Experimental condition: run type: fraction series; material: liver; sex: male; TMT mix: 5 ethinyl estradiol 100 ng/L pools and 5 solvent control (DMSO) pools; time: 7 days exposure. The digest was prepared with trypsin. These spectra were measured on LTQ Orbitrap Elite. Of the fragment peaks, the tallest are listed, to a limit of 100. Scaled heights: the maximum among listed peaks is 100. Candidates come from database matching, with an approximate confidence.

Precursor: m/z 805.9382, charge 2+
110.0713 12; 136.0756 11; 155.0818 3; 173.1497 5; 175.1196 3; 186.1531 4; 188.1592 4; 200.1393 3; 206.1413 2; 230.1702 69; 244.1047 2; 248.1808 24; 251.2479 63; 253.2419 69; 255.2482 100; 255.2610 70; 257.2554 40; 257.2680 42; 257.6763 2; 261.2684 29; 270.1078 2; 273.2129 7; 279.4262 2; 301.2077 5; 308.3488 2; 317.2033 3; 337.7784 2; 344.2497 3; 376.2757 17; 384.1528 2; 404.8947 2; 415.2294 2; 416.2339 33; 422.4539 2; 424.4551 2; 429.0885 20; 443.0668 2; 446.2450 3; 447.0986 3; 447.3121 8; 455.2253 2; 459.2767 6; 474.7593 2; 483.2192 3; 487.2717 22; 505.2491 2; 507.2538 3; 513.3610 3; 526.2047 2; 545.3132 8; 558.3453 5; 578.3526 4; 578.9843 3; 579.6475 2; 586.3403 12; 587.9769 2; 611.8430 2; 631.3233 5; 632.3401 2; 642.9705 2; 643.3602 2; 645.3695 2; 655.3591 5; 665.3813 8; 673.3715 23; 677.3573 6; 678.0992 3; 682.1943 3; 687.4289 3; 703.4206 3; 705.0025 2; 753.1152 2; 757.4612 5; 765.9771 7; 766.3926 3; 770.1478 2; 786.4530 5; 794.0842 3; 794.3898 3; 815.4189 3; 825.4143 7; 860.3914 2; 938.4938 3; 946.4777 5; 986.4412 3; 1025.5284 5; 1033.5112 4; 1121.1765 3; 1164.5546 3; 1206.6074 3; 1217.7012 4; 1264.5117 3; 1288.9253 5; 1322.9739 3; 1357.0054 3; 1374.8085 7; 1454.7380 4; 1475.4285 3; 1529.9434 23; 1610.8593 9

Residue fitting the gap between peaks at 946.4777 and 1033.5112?
Taking the difference yields 87.0335, in agreement with serine (S), residue mass 87.0320.

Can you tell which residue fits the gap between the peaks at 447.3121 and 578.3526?
The spacing of 131.0405 matches methionine (M), whose residue mass is 131.0405.

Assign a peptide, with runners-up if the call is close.
[TMT6plex]-ADAVSLC[Carbamidomethyl]SMAK[TMT6plex] - confident

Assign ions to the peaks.
230.1702 [whole tag], 273.2129 [a(1)], 301.2077 [b(1)], 376.2757 [y(1)], 416.2339 [b(2)], 447.3121 [y(2)], 459.2767 [a(3)], 487.2717 [b(3)], 558.3453 [a(4)], 578.3526 [y(3)], 586.3403 [b(4)], 655.3591 [b(5)-H2O], 665.3813 [y(4)], 673.3715 [b(5)], 786.4530 [b(6)], 825.4143 [y(5)], 938.4938 [y(6)], 946.4777 [b(7)], 1025.5284 [y(7)], 1033.5112 [b(8)], 1164.5546 [b(9)], 1610.8593 [prec]

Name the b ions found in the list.
b1, b2, b3, b4, b5, b6, b7, b8 and b9.

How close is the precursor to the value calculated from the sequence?
The calculated m/z is 805.9359, so the error is +2.8 ppm.

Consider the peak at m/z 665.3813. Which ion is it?
The ion y(4) gives the peak at m/z 665.3813; it corresponds to the last 4 residues (SMAK), charge 1+.